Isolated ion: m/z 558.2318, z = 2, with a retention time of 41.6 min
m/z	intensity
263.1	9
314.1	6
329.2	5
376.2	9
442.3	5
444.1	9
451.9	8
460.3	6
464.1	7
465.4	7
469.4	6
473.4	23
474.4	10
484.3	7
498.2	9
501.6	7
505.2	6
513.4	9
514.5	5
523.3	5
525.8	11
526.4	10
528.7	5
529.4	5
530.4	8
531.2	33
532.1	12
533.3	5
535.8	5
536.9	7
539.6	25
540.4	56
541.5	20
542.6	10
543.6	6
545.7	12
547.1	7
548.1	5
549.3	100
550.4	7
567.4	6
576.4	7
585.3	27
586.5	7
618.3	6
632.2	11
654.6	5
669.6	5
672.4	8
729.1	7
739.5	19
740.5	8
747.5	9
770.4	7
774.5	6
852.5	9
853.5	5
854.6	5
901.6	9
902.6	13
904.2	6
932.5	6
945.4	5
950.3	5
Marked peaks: 329.2 is y2; 444.1 is y3; 531.2 is y4; 632.2 is y5; 945.4 is y8; 484.3 is b5; 585.3 is b6; 672.4 is b7; 549.3 is prec-H2O 2+; 532.1 is y4 M+1
Proposed peptide: GLPTDTSDYM[+15.9949], probability 0.99
Modifications: oxidation on M10; Chemical formula: C46H70N10O20S; Precursor error: +0.2 ppm; Explained intensity: 31%; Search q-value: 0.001; Measured neutral mass: 1114.449 Da

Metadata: Origin (species): Clostridioides difficile 050-P50-2011. Protein cleavage by trypsin. Run on LTQ Orbitrap Elite, fragmented with CID. Low-resolution MS/MS; allow 0.5 m/z on fragment masses.